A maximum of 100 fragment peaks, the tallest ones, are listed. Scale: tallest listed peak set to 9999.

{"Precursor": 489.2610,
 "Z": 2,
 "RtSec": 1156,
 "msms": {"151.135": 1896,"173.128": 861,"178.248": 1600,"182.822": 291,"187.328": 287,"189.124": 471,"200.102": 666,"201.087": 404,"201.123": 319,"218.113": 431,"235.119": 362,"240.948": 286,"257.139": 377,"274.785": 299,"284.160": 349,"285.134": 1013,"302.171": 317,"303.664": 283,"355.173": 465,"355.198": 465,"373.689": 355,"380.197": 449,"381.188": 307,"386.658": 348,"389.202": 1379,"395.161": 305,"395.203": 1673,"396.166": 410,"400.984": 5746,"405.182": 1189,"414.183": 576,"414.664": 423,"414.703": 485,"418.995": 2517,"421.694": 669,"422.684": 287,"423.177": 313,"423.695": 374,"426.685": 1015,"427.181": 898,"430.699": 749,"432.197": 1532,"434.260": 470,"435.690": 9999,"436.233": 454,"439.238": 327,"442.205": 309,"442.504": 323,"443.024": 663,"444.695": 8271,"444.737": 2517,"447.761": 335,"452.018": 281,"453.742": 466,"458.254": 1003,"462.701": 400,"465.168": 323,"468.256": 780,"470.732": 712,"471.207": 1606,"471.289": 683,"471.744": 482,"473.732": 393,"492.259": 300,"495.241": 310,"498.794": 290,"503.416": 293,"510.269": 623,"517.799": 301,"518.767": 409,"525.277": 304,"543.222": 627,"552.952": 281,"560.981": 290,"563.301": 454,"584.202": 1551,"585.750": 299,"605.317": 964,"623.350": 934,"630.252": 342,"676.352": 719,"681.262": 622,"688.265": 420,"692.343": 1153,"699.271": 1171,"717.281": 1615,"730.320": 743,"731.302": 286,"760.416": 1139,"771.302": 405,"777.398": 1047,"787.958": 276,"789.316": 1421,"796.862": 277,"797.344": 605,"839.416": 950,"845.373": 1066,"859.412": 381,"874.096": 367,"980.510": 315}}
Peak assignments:
a2	173.128
y2-H2O	200.102
y2-NH3	201.087
b2	201.123
y2	218.113
b3-H2O	284.160
b3	302.171
y3	355.173
b4-H2O	355.198
y7-H2O^2	380.197
y7^2	389.202
b8^2	444.737
y4	468.256
b5-H2O	492.259
b5	510.269
y5	605.317
b6	623.350
y6	676.352
b7	760.416
y7	777.398
Possible peptides:
  SLTAHLHQA	0.99
Molecular formula: C42H68N14O13 | Precursor error: -1.6 ppm | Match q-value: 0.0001 | Taxon: Homo sapiens | Measured neutral mass: 976.507 Da | Order not shown by the fragments: S1-L2

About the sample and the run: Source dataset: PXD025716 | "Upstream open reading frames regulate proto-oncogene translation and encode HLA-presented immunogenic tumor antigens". Source organism: Homo sapiens. Conditions of this sample: material: CD34-enriched hematopoietic progenitor cells from mobilized blood; clinical group: benign (no hematological malignancy); extract: HLA class I peptides (W6/32 immunoaffinity); method: nano-LC-MS/MS, Orbitrap Fusion Lumos, CID, positive. Undigested sample; no protease applied. Fragmentation | CID.